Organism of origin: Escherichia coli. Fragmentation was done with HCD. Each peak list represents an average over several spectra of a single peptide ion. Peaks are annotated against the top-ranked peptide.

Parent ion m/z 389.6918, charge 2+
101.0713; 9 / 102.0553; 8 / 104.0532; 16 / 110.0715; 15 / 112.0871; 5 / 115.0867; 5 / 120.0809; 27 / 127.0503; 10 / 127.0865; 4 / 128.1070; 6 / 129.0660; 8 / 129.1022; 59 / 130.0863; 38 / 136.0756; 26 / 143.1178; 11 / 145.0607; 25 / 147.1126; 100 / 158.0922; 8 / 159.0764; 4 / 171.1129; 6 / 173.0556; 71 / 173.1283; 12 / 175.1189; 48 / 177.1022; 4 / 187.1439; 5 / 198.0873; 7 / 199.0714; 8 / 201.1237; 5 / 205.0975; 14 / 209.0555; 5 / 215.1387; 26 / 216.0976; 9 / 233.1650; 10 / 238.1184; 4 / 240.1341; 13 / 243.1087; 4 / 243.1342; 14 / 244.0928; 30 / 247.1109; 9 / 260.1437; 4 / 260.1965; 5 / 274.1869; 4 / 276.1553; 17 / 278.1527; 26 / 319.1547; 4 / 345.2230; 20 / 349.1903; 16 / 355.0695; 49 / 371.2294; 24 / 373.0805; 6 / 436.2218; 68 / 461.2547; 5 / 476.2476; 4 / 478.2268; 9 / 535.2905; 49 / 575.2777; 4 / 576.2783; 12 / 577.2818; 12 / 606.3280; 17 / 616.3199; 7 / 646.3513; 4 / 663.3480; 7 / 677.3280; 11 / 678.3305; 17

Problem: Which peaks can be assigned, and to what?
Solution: [(147.1126, "y1"), (278.1527, "y2"), (349.1903, "y3"), (436.2218, "y4"), (535.2905, "y5"), (606.3280, "y6"), (663.3480, "y7"), (173.0556, "b2"), (244.0928, "b3"), (129.1022, "y1-H2O"), (130.0863, "y1-NH3"), (260.1437, "y2-H2O"), (145.0607, "a2"), (216.0976, "a3"), (101.0713, "GA-CO internal"), (129.0660, "GA internal"), (143.1178, "AV-CO internal"), (159.0764, "SA internal"), (171.1129, "AV internal"), (104.0532, "imm(M)")]

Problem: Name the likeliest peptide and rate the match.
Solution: DGAVSAMK
How sure: very high

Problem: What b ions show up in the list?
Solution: b2 and b3.

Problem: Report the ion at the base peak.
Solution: The peak at m/z 147.1126 is the ion y1, which here means the last residue (K), charge 1+.